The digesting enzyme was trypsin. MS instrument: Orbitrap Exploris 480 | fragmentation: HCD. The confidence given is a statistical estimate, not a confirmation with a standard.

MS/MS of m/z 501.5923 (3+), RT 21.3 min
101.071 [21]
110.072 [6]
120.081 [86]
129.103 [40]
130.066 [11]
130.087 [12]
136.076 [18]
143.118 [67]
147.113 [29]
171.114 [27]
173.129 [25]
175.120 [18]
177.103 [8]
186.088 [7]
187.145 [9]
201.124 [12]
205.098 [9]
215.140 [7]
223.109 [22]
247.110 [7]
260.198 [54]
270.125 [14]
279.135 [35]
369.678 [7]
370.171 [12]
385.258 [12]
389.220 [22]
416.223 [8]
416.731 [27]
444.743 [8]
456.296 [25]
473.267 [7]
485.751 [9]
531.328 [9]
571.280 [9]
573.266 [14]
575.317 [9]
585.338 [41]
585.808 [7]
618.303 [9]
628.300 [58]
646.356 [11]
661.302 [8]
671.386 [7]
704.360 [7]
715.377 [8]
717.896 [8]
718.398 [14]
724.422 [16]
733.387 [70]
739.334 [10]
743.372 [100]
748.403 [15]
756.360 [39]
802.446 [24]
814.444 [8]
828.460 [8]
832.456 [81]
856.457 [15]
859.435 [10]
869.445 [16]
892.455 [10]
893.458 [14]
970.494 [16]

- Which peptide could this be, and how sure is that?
  1. FGQSLTLQGAGHMR, firm

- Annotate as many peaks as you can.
    101.071 imm Q
  110.072 imm H
  120.081 imm F
  175.120 y1
  177.103 a2
  186.088 internal GAG
  205.098 b2
  370.171 y7-NH3²⁺
  485.751 y9²⁺
  571.280 y5
  585.808 y11²⁺
  628.300 y6
  739.334 y7-NH3
  756.360 y7
  869.445 y8
  970.494 y9

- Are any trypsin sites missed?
  None present.

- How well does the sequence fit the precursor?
  Using the theoretical m/z of 501.5893, one obtains an error of +6.0 ppm.

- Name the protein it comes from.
  Acetyltransferase, CysE/LacA/LpxA/NodL family (DVU_0340, Q72F74, Nitratidesulfovibrio vulgaris), residues 48 to 61.